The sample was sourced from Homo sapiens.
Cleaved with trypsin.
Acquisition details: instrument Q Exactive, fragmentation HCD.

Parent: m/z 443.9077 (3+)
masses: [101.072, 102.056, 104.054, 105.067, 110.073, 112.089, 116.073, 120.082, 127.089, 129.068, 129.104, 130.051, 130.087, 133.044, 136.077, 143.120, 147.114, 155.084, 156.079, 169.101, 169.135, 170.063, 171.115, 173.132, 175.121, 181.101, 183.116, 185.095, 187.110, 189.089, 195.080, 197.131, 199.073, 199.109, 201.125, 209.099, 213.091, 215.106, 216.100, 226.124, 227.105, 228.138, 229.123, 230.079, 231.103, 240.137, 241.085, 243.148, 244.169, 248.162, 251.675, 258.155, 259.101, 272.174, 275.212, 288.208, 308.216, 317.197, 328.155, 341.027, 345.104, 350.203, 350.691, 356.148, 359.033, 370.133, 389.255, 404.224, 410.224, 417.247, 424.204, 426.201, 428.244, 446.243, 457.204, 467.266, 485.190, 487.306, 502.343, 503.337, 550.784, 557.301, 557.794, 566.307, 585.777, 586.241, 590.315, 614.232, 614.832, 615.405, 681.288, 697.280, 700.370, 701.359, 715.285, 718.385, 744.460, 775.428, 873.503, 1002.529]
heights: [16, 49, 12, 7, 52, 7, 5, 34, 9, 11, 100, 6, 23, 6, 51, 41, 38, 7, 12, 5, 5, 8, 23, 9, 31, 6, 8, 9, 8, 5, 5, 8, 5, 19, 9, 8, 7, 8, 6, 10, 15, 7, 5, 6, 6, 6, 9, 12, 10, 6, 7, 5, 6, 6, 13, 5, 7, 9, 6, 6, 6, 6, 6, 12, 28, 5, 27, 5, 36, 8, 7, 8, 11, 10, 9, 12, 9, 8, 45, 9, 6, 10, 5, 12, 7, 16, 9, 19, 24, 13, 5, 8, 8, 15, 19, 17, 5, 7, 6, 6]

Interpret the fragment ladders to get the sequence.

The precursor ion at m/z 443.9077 carries charge 3+, so its neutral mass is 1328.701 Da.

Take water plus a proton (19.018) as the start and read the y series from the C-terminus:
y1 147.114: +128.096 = K
y2 275.212: +128.098 = K
y3 389.255: +114.043 = N
y4 502.343: +113.088 = L/I
y6 744.460: +242.117 = possibly E + L/I, or N + Q
y7 873.503: +129.043 = E
The last y ion falls 456.21 short of MH+, which corresponds to a gap, not read here

The b ladder begins at 1.007 (a proton) and is read from the N-terminus:
b2 199.109: +198.102 = possibly P + T
b3 328.155: +129.046 = E
b4 457.204: +129.049 = E
b5 586.241: +129.037 = E
b6 715.285: +129.044 = E

The complement of y 502.343 lies 113.09 from b 715.285: L/I

Sequence with mass gaps: [198.102 Da]EEEELLNKK. L stands for leucine or isoleucine, which have the same mass.

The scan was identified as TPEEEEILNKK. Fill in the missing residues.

198.102 Da is TP, whose residues add up to 198.100.
Calculated mass 1328.682 Da; observed 1328.701 Da.

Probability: 99%
Fragment annotation:
imm. E: 102.056
y1-H2O: 129.104
y1-NH3: 130.087
y1: 147.114
a2: 171.115
b2-H2O: 181.101
b2: 199.109
y4++: 251.675
y2: 275.212
y5++: 308.216
b3: 328.155
PEE internal: 356.148
y3: 389.255
y10+++: 410.224
b4: 457.204
PEEE internal: 485.190
y4: 502.343
y9-H2O++: 557.301
y9-NH3++: 557.794
y9++: 566.307
b5: 586.241
PEEEE internal: 614.232
y10++: 614.832
b6-H2O: 697.280
b6: 715.285
y6: 744.460
y7: 873.503